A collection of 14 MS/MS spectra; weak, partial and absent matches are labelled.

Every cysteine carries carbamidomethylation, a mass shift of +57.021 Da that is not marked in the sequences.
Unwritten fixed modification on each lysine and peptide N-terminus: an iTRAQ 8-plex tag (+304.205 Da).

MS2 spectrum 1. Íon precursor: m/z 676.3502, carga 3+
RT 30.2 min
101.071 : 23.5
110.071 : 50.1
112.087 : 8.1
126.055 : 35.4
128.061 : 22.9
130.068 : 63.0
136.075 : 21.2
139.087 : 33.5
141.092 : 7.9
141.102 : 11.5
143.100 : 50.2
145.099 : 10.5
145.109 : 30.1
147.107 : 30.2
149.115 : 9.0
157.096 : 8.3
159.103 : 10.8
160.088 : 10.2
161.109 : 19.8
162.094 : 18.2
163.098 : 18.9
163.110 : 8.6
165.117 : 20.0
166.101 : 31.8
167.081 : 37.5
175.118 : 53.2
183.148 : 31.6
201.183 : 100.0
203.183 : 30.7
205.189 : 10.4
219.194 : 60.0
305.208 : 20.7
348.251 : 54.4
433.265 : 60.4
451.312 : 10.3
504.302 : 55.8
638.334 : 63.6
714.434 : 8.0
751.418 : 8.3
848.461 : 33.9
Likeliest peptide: QAPISNS(+79.97)PPIPTHQR
Estimated confidence: moderate
Not ruled out: QAPIS(+79.97)NSPPIPTHQR (very weak)
Species: Drosophila melanogaster
What each peak is for the first candidate:
mz,ion
638.33,y5+
433.27,b1+
504.30,b2+
175.12,y1+
110.07,imm(H)
848.46,y7+
101.07,imm(Q)
305.21,tag ion
751.42,y6+
112.09,imm(R-NH3)
714.43,b4+

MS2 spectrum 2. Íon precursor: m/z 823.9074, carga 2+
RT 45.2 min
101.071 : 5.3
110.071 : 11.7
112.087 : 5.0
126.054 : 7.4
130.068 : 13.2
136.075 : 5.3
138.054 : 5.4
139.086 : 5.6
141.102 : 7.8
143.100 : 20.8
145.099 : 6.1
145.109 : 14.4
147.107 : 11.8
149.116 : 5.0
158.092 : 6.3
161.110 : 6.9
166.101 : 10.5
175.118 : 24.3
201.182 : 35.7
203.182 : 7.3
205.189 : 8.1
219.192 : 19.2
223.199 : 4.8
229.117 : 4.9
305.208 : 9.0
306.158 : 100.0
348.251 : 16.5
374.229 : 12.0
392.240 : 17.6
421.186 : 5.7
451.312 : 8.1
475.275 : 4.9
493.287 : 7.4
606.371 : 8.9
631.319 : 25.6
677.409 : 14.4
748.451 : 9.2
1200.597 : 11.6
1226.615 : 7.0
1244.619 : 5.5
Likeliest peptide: STLAATS(+79.97)PLDMR
Estimated confidence: strong
Not ruled out: STLAAT(+79.97)SPLDMR (very weak)
Backbone bonds with an ion: 9 of 11; Species: Drosophila melanogaster
What each peak is for the first candidate:
mz,ion
306.16,y2+
631.32,y5+
175.12,y1+
392.24,b1+
677.41,b4+
748.45,b5+
305.21,tag ion
606.37,b3+
493.29,b2+
1226.62,b9+
158.09,y1-NH3+
421.19,y3+
112.09,imm(R-NH3)
475.28,b2-H2O+
229.12,int LD

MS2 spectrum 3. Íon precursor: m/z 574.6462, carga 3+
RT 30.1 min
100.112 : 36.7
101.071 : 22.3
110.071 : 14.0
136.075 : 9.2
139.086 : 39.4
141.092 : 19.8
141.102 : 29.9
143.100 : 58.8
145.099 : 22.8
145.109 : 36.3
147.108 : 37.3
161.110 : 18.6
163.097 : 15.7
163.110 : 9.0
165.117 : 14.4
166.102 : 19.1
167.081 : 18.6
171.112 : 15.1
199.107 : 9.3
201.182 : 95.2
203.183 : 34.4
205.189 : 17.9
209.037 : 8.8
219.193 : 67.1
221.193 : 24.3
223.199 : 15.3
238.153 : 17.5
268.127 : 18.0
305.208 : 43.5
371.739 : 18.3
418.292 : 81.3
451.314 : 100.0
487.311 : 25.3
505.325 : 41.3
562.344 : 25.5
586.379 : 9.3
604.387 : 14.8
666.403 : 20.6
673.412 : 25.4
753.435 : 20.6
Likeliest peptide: LSVS(+79.97)PTSSQK
Estimated confidence: strong
Backbone bonds with an ion: 6 of 9; Species: Drosophila melanogaster
What each peak is:
mz,ion
451.31,y1+
418.29,b1+
305.21,tag ion
505.33,b2+
562.34,y2-NH3+
673.41,b4-H3PO4+
487.31,b2-H2O+
101.07,imm(Q)
666.40,y3+
753.44,y4+
604.39,b3+
586.38,b3-H2O+

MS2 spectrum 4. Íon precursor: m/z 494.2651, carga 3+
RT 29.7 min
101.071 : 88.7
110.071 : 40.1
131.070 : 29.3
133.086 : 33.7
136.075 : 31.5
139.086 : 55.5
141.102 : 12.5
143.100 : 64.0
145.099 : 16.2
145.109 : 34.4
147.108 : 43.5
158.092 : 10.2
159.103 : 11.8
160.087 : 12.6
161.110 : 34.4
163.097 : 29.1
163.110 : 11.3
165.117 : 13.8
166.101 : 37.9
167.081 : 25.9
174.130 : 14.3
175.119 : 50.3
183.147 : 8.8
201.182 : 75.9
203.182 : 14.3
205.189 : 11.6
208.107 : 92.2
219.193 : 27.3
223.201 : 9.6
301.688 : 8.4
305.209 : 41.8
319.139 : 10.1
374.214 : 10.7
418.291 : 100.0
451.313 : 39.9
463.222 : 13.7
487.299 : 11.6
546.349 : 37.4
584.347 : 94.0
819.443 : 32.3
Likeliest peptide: LQSS(+79.97)PPIAQR
Estimated confidence: moderate
Not ruled out: LQS(+79.97)SPPIAQR (very weak)
Species: Drosophila melanogaster
What each peak is for the first candidate:
mz,ion
418.29,b1+
584.35,y5+
101.07,imm(Q)
175.12,y1+
305.21,tag ion
546.35,b2+
487.30,y4+
374.21,y3+
158.09,y1-NH3+

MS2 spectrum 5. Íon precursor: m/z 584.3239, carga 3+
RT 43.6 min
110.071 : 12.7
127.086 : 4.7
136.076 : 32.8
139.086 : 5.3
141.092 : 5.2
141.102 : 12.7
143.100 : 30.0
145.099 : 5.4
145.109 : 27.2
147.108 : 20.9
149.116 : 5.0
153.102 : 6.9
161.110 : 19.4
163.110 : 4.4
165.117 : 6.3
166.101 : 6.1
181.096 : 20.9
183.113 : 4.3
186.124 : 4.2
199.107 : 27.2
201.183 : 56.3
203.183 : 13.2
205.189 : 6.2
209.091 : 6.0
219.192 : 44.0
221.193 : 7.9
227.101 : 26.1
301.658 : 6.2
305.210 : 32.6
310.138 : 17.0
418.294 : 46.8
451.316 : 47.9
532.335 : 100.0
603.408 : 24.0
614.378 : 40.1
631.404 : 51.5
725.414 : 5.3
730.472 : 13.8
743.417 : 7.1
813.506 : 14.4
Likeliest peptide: INVVT(+79.97)PEYK
Estimated confidence: very strong
Backbone bonds with an ion: 7 of 8; Species: Drosophila melanogaster
What each peak is:
mz,ion
532.34,b2+
631.40,b3+
451.32,y1+
418.29,b1+
614.38,y2+
136.08,imm(Y)
305.21,tag ion
199.11,int PE-CO
227.10,int PE
603.41,a3+
813.51,b5-H3PO4+
730.47,b4+
743.42,y3+
209.09,int PE-H2O
725.41,y3-H2O+

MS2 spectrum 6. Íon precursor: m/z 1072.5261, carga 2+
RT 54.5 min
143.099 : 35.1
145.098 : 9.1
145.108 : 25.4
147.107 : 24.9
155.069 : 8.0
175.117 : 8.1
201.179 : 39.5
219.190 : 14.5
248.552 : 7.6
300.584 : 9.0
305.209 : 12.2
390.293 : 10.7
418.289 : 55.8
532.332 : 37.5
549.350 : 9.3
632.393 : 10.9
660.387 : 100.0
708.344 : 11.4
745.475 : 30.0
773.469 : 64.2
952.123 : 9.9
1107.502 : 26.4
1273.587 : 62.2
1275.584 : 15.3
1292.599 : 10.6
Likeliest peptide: LNQLPS(+79.97)PTNSPYLCR
Estimated confidence: strong
Backbone bonds with an ion: 7 of 14; Species: Drosophila melanogaster
What each peak is:
mz,ion
660.39,b3+
773.47,b4+
1273.59,y11-H3PO4+
418.29,b1+
532.33,b2+
745.48,a4+
1107.50,y9+
305.21,tag ion
708.34,y5+
632.39,a3+
390.29,a1+
175.12,y1+

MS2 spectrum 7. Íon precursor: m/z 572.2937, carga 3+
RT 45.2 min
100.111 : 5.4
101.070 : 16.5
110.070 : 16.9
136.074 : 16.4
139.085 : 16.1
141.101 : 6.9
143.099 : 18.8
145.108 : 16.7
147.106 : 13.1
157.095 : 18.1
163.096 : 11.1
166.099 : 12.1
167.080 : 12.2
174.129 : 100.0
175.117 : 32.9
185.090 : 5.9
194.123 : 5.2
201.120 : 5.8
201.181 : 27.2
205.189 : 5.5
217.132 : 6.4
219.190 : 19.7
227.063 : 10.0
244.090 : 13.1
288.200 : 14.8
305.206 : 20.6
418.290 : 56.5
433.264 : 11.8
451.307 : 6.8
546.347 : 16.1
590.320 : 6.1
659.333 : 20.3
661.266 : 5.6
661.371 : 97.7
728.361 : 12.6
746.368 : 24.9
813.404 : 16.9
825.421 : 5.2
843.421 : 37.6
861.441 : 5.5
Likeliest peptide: LQDIPSS(+79.97)STNIR
Estimated confidence: moderate
Not ruled out: LQDIPS(+79.97)SSTNIR (very weak); LQDIPSSS(+79.97)TNIR (very weak)
Species: Drosophila melanogaster
What each peak is for the first candidate:
mz,ion
661.37,b3+
418.29,b1+
843.42,y8-H3PO4+
175.12,y1+
746.37,y7-H3PO4+
305.21,tag ion
659.33,y6-H3PO4+
101.07,imm(Q)
546.35,b2+
288.20,y2+
590.32,y5+

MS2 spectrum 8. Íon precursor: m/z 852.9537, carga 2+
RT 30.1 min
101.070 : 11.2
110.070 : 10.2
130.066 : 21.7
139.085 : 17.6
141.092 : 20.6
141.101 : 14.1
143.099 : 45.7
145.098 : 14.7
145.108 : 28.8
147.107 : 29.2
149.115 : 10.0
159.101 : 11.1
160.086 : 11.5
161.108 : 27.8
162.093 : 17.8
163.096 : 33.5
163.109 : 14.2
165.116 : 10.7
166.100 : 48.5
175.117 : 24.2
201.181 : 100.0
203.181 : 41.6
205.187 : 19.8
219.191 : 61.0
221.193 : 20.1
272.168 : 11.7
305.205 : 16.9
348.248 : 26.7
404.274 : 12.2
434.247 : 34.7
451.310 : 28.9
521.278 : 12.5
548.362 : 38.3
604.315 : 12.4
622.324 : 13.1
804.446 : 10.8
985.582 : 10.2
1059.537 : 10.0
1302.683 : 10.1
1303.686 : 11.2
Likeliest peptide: ESTPLSAS(+79.97)PK
Estimated confidence: moderate
Not ruled out: ESTPLS(+79.97)ASPK (very weak)
What each peak is for the first candidate:
mz,ion
548.36,y2+
434.25,b1+
451.31,y1+
305.21,tag ion
622.32,b3+
521.28,b2+
604.32,b3-H2O+
985.58,y7-H3PO4+
1059.54,b8-H3PO4+

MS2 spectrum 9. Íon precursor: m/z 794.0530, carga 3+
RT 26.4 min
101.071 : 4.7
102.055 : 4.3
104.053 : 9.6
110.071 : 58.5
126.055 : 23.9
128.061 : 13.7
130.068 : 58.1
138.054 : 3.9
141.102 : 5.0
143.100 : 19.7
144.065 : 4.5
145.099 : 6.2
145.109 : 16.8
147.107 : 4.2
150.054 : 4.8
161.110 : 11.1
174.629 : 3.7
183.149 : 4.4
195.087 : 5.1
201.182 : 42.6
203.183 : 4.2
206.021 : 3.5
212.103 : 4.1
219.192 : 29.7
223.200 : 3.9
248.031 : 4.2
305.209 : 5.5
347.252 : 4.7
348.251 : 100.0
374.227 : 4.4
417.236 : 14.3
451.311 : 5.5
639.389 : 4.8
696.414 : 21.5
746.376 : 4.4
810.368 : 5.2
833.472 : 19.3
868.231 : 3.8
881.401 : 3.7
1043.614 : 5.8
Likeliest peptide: S(+79.97)M(+15.99)SAMAQTEPIHGSTK
Estimated confidence: very weak
Not ruled out: S(+79.97)MSAM(+15.99)AQTEPIHGSTK (very weak); SM(+15.99)S(+79.97)AMAQTEPIHGSTK (very weak)
Species: Drosophila melanogaster
What each peak is for the first candidate:
mz,ion
110.07,imm(H)
696.41,y4+
833.47,y5+
417.24,y5++
104.05,imm(M)
1043.61,y7+
451.31,y1+
305.21,tag ion
810.37,b5-H3PO4+
639.39,y3+
101.07,imm(Q)
102.06,imm(E)
881.40,b6-H3PO4+

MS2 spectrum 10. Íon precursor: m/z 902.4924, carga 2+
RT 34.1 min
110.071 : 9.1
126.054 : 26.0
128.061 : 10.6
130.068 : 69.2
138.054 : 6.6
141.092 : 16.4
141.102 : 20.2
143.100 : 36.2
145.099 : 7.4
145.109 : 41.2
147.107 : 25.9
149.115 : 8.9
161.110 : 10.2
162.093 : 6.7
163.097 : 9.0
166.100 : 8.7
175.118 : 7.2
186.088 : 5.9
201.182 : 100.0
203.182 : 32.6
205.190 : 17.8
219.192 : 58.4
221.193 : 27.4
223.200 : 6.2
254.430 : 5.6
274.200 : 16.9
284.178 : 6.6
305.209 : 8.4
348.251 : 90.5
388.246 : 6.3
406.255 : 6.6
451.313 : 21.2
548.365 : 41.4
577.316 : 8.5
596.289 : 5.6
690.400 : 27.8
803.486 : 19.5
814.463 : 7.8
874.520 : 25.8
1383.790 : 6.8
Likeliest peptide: TGNLLAS(+79.97)SQPK
Estimated confidence: weak
Not ruled out: TGNLLASS(+79.97)QPK (weak)
Species: Drosophila melanogaster
What each peak is for the first candidate:
mz,ion
548.37,y2+
690.40,b4+
874.52,b6+
451.31,y1+
803.49,b5+
577.32,b3+
305.21,tag ion
406.26,b1+

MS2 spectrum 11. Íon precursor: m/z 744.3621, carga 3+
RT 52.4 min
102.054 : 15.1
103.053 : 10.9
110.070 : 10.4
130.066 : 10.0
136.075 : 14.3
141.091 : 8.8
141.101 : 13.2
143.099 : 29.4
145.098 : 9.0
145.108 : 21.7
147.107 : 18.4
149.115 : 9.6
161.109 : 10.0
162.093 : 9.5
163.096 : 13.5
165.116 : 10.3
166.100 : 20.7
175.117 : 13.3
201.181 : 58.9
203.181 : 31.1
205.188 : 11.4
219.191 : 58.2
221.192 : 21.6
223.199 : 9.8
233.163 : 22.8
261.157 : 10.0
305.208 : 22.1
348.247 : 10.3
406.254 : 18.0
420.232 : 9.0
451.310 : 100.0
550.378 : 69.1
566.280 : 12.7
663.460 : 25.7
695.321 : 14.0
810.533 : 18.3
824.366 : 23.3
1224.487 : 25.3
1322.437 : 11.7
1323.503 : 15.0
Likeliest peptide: TCEETDS(+79.97)DVFLVK
Estimated confidence: weak
Not ruled out: TCEET(+79.97)DSDVFLVK (weak)
What each peak is for the first candidate:
mz,ion
451.31,y1+
550.38,y2+
663.46,y3+
1224.49,b8-H3PO4+
824.37,b4+
305.21,tag ion
810.53,y4+
406.25,b1+
102.05,imm(E)
695.32,b3+
566.28,b2+

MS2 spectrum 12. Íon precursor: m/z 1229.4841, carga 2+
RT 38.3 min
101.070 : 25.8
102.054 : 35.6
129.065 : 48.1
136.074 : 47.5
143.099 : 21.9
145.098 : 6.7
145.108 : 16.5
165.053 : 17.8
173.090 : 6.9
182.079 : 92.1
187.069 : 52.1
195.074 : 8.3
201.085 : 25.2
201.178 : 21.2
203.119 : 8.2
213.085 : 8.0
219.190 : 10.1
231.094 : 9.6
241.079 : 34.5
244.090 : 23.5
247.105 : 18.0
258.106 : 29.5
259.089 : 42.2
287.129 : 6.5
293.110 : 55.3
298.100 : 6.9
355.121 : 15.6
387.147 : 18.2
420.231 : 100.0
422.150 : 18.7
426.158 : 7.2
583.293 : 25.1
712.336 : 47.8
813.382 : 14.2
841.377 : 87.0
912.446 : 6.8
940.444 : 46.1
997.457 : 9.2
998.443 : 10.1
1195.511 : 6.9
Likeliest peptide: DYEEVGM(+15.99)DSGDGEGEGAEEY
Estimated confidence: strong
Backbone bonds with an ion: 7 of 19
What each peak is:
mz,ion
420.23,b1+
182.08,y1+
841.38,b4+
293.11,y2-H2O+
187.07,int GE
129.07,int GA
712.34,b3+
136.07,imm(Y)
940.44,b5+
259.09,int EE
102.05,imm(E)
241.08,int EE-H2O
258.11,int EGA
101.07,int GA-CO
201.09,int AE
583.29,b2+
244.09,int GEG
422.15,y3-H2O+
387.15,int EGAE
813.38,a4+
231.09,int EE-CO
997.46,b6+
173.09,int AE-CO
912.45,a5+

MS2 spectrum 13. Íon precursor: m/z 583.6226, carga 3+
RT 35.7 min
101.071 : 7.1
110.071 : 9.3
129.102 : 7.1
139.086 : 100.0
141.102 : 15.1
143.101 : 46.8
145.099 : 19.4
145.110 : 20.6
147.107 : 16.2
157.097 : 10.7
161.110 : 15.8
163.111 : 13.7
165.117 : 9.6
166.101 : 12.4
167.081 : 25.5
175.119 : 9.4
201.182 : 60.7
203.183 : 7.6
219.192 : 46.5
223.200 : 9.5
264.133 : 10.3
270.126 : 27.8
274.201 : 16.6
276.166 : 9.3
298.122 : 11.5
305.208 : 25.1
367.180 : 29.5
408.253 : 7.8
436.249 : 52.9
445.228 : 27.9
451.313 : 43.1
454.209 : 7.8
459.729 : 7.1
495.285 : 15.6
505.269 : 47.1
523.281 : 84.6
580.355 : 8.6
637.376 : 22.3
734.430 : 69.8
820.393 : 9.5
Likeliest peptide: MSPMS(+79.97)PPGEK
Estimated confidence: very strong
Backbone bonds with an ion: 6 of 9
What each peak is:
mz,ion
523.28,b2+
734.43,y4+
436.25,b1+
505.27,b2-H2O+
451.31,y1+
305.21,tag ion
637.38,y3+
495.29,a2+
820.39,b5-H3PO4+
580.36,y2+
408.25,a1+

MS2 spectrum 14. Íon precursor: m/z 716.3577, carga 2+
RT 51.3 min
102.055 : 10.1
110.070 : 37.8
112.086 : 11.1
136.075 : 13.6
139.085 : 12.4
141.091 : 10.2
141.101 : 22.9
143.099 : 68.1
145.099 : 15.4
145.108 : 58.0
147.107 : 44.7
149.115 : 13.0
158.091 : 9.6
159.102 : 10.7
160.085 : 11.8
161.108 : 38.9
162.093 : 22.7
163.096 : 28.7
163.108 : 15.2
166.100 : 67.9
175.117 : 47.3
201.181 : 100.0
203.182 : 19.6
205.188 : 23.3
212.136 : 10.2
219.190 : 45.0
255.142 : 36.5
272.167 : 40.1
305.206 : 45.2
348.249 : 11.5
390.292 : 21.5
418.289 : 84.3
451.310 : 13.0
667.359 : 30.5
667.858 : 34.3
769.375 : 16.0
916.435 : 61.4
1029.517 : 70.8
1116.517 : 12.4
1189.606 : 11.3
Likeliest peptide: IFSHS(+79.97)GFPR
Estimated confidence: strong
Not ruled out: IFS(+79.97)HSGFPR (very weak)
Backbone bonds with an ion: 3 of 8
What each peak is for the first candidate:
mz,ion
418.29,b1+
916.44,y8-H3PO4+
175.12,y1+
272.17,y2+
110.07,imm(H)
255.14,y2-NH3+
667.86,prec-H3PO4++ isotope
667.36,prec-H3PO4++
769.38,y7-H3PO4+
112.09,imm(R-NH3)
158.09,y1-NH3+

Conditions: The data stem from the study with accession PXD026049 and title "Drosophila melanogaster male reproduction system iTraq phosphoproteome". In terms of species, the sample is from Drosophila melanogaster. The study asks how Wolbachia (wMel) infection changes the phosphoproteome of the male reproductive system of Drosophila melanogaster, in relation to spermatogenesis. Male reproductive systems from Wolbachia-infected flies and uninfected (Wolbachia-free) flies were compared in three biological replicates each using iTRAQ labelling and phosphopeptide enrichment. Male reproductive systems (testis, accessory gland, ejaculatory duct and bulb) dissected; proteins extracted, digested, iTRAQ-labelled, phosphopeptides enriched with TiO2; LC-MS/MS on Q Exactive HF. Sample details: material: male reproductive system (testis, accessory gland, ejaculatory duct, ejaculatory bulb); extract: TiO2 phosphopeptide enrichment; mixed conditions: Wolbachia wMel-infected and uninfected males, 3 replicates each. The sample was digested using trypsin. Spectra from Q Exactive HF, fragmentation method HCD.